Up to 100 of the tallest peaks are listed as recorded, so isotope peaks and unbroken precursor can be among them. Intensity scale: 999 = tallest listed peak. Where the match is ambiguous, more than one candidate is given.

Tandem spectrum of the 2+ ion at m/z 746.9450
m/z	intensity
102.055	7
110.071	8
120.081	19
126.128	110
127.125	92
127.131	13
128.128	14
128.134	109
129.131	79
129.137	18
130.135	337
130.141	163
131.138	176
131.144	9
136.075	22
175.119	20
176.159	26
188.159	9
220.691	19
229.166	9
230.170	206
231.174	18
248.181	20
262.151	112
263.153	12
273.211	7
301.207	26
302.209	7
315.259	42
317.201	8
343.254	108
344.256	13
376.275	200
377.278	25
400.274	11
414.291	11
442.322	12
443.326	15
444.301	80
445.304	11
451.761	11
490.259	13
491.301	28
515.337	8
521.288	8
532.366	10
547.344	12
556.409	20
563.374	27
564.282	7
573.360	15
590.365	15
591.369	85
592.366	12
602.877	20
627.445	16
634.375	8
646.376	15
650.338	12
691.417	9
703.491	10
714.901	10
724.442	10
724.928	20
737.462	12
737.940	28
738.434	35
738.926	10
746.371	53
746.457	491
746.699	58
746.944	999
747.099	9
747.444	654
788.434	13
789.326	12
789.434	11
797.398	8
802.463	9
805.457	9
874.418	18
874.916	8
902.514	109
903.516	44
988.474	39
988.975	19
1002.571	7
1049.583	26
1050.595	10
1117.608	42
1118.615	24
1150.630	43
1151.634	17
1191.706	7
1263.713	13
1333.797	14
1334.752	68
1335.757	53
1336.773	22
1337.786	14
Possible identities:
* [TMT6plex]-LTFPNTVDK[TMT6plex] (0.99)
Mods: a TMT 6/10/11-plex tag on the N-terminus and a TMT 6/10/11-plex tag on K9 | Chemical formula: C63[13C]8H115N13[15N]2O19 | Calculated monoisotopic mass: 1491.8703 Da | Share of listed intensity explained: 73% | Bonds covered: 8 of 8 | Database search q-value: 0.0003 | Measured neutral mass: 1491.875 Da | Residues the ladder does not order: none
Peaks accounted for:
  376.28 y1
  491.30 y2
  590.37 y3
  691.42 y4
  805.46 y5
  902.51 y6
  451.76 y6²⁺
  1049.58 y7
  1150.63 y8
  343.25 b1
  444.30 b2
  591.37 b3
  802.46 b5
  1002.57 b7
  1117.61 b8
  788.43 y5-NH3
  573.36 b3-H2O
  315.26 a1
  563.37 a3
  737.94 precursor-H2O²⁺
  738.43 precursor-NH3²⁺
  746.94 precursor²⁺
  120.08 Imm-F
  230.17 intact tag
  126.13 reporter
  127.13 reporter
  127.13 reporter
  128.13 reporter
  128.13 reporter
  129.13 reporter
  129.14 reporter
  130.14 reporter
  130.14 reporter
  131.14 reporter
  131.14 reporter
  231.17 intact tag 13C
  344.26 b1 13C
  377.28 y1 13C
  445.30 b2 13C
  747.44 precursor²⁺ 13C
  789.43 y5-NH3 13C
  903.52 y6 13C
  1050.60 y7 13C
  1118.62 b8 13C
  1151.63 y8 13C

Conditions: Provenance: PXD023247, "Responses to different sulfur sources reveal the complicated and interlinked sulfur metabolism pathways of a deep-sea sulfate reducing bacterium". The biological material was derived from Oceanidesulfovibrio marinus. Conditions of this sample: run type: fraction series; strain: CS1; material: cells. The protease used was trypsin. Acquired on Q Exactive Plus with HCD.